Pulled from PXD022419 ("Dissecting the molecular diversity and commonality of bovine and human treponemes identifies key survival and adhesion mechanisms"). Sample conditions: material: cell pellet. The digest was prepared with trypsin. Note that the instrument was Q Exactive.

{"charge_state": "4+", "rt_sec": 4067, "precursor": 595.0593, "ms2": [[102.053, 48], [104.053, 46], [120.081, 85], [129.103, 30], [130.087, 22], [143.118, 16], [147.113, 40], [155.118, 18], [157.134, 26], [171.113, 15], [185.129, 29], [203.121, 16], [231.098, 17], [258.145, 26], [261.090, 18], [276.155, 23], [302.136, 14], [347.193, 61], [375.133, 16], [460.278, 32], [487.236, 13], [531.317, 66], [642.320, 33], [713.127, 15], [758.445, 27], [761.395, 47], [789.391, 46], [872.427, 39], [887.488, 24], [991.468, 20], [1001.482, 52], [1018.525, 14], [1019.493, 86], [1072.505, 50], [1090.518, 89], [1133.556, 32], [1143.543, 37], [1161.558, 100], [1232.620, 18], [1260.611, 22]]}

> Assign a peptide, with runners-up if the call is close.
- VAREEGFTEAAVVMENIAIAEK - 99%

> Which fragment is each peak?
104.053 (imm M) | 120.081 (imm F) | 129.103 (y1-H2O) | 130.087 (y1-NH3) | 143.118 (a2) | 147.113 (y1) | 157.134 (int IA-CO) | 171.113 (b2) | 185.129 (int IA) | 231.098 (int TE) | 258.145 (y2-H2O) | 261.090 (int ME) | 276.155 (y2) | 302.136 (int TEA) | 347.193 (y3) | 375.133 (int MEN) | 460.278 (y4) | 531.317 (y5) | 642.320 (b6) | 758.445 (y7) | 761.395 (a7) | 789.391 (b7) | 872.427 (b8-H2O) | 887.488 (y8) | 1018.525 (y9) | 1072.505 (b10-H2O) | 1090.518 (b10) | 1133.556 (a11) | 1143.543 (b11-H2O) | 1161.558 (b11)

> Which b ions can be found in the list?
b2, b6, b7, b10 and b11.